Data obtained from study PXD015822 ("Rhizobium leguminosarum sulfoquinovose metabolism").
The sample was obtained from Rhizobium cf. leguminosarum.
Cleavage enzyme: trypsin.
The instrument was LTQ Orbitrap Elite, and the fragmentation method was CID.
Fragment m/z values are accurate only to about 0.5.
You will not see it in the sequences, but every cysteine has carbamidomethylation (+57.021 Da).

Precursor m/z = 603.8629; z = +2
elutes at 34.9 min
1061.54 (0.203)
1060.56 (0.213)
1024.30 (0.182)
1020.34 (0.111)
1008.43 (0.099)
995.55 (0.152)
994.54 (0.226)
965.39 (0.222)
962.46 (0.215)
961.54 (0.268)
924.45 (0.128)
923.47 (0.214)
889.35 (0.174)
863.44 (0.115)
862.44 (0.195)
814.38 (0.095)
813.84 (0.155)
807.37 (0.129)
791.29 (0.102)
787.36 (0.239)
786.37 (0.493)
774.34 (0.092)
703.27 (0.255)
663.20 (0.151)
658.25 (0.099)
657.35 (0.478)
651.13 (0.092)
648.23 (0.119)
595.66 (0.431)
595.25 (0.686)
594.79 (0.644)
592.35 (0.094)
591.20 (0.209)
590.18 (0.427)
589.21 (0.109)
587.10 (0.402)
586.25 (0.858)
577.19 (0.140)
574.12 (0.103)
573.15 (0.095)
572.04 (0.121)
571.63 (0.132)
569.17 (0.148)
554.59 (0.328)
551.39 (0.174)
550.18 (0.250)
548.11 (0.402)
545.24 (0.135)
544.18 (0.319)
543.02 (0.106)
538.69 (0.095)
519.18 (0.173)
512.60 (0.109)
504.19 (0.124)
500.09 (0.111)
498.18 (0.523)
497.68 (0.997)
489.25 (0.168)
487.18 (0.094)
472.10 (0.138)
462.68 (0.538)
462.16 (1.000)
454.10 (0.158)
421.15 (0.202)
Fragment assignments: y5 487.18; y6 544.18; y7 657.35; y8 786.37; y9 923.47; y9²⁺ 462.16; y10 994.54; y10²⁺ 497.68; y11²⁺ 554.59; b4 421.15; b5 550.18; b8 791.29; b9 862.44; b10 961.54; b11 1060.56; parent-H2O²⁺ 595.25; y6 M+1 545.24; y7 M+1 658.25; y8 M+1 787.36; b9 M+1 863.44; y9 M+1 924.45; y10 M+1 995.55
Candidates, best first:
#1 VLAHELGAAVVK: 99%
Modified residues: none
Formula: C55H95N15O15
Intensity explained: 43%
Cleavages seen: 11 of 11
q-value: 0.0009
Specificity: one end was not made by the enzyme
Residues the ladder does not order: none